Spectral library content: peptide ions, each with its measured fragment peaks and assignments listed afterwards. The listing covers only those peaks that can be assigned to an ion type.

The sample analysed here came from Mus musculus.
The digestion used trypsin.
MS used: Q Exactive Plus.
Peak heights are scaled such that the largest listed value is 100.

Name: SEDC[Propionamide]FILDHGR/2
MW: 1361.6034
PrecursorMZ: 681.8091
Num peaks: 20
110.071 6 H immonium
120.081 10 F immonium
175.119 21 y1+
189.087 43 a2+
199.071 11 b2-H2O+
217.081 35 b2+
232.139 18 y2+
262.084 12 int. DC[Propionamide]-CO
290.080 6 int. DC[Propionamide]
332.110 20 b3+
369.199 100 y3+
484.225 34 y4+
506.154 7 b4+
516.256 11 y8++
573.768 6 y9++
597.307 65 y5+
710.394 59 y6+
857.458 39 y7+
1031.500 17 y8+
1146.527 23 y9+
Confidence: probable

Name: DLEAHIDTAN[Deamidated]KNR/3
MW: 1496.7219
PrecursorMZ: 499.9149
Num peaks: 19
110.071 33 H immonium
175.119 29 y1+
201.123 100 a2+
209.103 17 int. AH
229.117 19 b2+
266.645 8 y4++
320.134 12 int. EAH-H2O
338.144 21 int. EAH
417.256 39 y3+
532.283 32 y4+
535.271 22 y9++
566.254 11 b5+
570.791 12 y10++
603.317 13 y5+
626.305 12 y11-H2O++
635.308 10 y11++
704.367 12 y6+
819.392 29 y7+
932.480 25 y8+
Confidence: probable
Other contenders: DLEAHIDTANKN[Deamidated]R - outside chance

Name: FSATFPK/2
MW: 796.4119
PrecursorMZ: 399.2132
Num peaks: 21
70.066 12 P immonium
74.061 2 T immonium
84.081 5 K-NH3 immonium
101.107 1 K immonium
120.081 100 F immonium
129.102 6 y1-H2O+
130.086 2 y1-NH3+
147.113 5 y1+
207.112 16 a2+
217.097 4 b2-H2O+
226.154 5 y2-H2O+
235.107 4 b2+
242.113 3 int. SAT-H2O
244.165 34 y2+
260.124 4 int. SAT
389.181 2 b4-H2O+
391.233 5 y3+
492.282 3 y4+
563.318 8 y5+
632.340 2 y6-H2O+
650.349 13 y6+
Confidence: secure